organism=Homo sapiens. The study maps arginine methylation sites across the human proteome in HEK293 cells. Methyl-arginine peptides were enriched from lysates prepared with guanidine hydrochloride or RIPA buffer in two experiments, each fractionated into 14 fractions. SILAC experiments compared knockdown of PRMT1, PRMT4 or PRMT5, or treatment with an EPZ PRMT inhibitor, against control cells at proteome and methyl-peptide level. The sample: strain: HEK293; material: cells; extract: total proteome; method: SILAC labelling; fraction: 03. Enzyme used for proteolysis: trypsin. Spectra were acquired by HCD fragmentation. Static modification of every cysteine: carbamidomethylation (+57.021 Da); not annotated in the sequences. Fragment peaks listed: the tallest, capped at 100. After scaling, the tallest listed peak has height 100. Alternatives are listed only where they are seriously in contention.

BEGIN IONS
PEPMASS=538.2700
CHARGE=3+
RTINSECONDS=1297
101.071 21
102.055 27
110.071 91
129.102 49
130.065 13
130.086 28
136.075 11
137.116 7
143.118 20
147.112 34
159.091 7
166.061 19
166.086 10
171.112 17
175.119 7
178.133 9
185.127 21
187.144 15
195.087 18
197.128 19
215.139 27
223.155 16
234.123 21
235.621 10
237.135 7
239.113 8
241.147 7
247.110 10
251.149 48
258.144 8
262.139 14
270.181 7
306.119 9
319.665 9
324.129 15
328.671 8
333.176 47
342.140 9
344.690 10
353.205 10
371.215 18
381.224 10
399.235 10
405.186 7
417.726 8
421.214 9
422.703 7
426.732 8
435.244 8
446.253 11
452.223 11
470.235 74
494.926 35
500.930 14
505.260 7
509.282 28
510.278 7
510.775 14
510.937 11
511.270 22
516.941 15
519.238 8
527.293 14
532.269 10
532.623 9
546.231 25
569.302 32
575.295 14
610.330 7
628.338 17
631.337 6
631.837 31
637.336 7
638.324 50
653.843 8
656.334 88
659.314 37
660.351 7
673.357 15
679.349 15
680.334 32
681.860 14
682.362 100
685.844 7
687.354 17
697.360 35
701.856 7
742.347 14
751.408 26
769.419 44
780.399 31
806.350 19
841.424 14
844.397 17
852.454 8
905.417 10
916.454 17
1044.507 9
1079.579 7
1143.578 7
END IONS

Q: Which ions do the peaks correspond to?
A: {"immonium Q": 101.07, "a1": 102.06, "immonium H": 110.07, "y1-H2O": 129.10, "y1-NH3": 130.09, "y1": 147.11, "internal HG": 195.09, "a2": 215.14, "y4^2+": 235.62, "internal VH": 237.14, "y2-H2O": 258.14, "internal HGE-H2O": 306.12, "b5-H2O^2+": 319.67, "internal HGE": 324.13, "b5^2+": 328.67, "y3": 333.18, "b3-H2O": 381.22, "b3": 399.24, "y7^2+": 422.70, "y4-H2O": 452.22, "y4": 470.24, "b4-H2O": 509.28, "precursor-CH4SO^3+": 516.94, "b4": 527.29, "precursor-H2O^3+": 532.27, "y5": 569.30, "a5": 628.34, "b5-H2O": 638.32, "y11-CH4SO^2+": 653.84, "b5": 656.33, "y6-H2O": 679.35, "y6-NH3": 680.33, "y11^2+": 685.84, "y6": 697.36, "b6-H2O": 751.41, "b6": 769.42, "y7-CH4SO": 780.40, "y7": 844.40, "b7-CH4SO": 852.45, "b7": 916.45, "b8": 1044.51, "b9-CH4SO": 1079.58, "b9": 1143.58}

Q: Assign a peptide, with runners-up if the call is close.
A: ELRQELM(ox)QVHGEK (90%)

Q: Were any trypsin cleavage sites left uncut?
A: Count: 1. Location: after R3.